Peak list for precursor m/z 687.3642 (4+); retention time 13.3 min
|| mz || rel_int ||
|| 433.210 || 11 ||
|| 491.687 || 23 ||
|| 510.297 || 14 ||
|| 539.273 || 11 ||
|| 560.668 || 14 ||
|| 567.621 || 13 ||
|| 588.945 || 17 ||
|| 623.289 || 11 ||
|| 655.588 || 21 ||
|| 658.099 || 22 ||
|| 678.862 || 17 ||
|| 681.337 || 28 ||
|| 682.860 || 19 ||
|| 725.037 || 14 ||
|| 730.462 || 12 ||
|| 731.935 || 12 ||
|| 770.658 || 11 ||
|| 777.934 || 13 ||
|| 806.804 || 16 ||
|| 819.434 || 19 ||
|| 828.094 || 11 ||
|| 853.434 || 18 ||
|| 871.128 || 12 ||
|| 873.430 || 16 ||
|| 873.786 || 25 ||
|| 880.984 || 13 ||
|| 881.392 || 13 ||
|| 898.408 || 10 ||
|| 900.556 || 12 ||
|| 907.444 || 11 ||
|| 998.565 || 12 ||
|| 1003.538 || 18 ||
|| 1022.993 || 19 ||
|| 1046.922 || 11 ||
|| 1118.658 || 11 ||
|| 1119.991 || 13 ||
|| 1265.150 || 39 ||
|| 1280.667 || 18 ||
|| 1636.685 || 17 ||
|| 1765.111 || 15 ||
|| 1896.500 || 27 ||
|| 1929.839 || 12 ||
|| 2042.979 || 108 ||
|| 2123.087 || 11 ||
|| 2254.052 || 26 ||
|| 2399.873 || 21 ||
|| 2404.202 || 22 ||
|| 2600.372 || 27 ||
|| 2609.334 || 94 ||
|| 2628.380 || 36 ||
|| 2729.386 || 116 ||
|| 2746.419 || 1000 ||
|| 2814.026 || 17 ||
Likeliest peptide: KVEEHEETFEEKLVSTKKVEKVT
Confidence: toss-up, 60%
Observed mass: 2745.428 Da
Explained peaks: y9++ at 510.297, precursor-H2O++++ at 682.860, y22+++ at 873.430, b7 at 881.392, y10 at 1118.658, y22-H2O at 2600.372, b22-H2O at 2609.334, precursor at 2746.419

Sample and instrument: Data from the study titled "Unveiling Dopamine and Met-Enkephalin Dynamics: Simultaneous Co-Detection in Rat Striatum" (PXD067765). Taxonomy: Rattus norvegicus. Fast-scan cyclic voltammetry at carbon microelectrodes was used to co-detect dopamine and met-enkephalin release in rat striatal slices under electrical stimulation of varying parameters. Peptides released from slices were captured on C18 microbeads and analysed by mass spectrometry to validate the enkephalin signals. These are peptides measured without any protease digest. The instrument in this experiment was timsTOF Pro 2.